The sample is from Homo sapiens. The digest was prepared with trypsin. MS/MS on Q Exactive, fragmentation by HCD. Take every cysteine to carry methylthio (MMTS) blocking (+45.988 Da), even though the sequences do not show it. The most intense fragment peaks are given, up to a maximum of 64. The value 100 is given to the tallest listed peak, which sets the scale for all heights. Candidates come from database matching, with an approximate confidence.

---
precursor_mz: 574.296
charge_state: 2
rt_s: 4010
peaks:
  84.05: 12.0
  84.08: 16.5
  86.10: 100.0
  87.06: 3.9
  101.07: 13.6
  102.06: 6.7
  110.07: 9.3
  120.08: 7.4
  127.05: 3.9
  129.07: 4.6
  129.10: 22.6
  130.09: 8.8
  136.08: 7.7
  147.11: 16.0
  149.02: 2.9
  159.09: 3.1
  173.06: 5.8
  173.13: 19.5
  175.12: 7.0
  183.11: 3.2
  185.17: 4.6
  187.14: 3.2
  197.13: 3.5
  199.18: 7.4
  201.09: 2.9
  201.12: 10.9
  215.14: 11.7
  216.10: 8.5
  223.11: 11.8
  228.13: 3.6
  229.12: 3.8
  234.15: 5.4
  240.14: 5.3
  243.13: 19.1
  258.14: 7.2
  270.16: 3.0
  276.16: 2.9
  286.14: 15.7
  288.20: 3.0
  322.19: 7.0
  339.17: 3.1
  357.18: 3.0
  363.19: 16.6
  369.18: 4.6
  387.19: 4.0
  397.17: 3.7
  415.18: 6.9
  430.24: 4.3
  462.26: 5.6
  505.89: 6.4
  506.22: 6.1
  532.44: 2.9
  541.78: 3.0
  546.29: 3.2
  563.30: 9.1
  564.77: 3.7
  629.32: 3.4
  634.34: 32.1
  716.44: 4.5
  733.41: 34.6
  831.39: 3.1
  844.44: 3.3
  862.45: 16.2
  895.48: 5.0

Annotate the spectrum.
147.11 → y(1)
276.16 → y(2)
363.19 → y(3)
462.26 → y(4)
563.30 → y(5)
634.34 → y(6)
733.41 → y(7)
862.45 → y(8)
173.06 → b(2)
286.14 → b(3)
415.18 → b(4)
129.10 → y(1)-H2O
130.09 → y(1)-NH3
844.44 → y(8)-H2O
258.14 → a(3)
387.19 → a(4)
173.13 → int. TV-CO
183.11 → int. TV-H2O
201.12 → int. TV
215.14 → int. LE-CO
229.12 → int. DL
243.13 → int. LE
84.05 → immonium E-H2O
84.08 → immonium K-NH3
86.10 → immonium L/I
102.06 → immonium E

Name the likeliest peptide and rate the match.
GDLEVATVSEK (99%)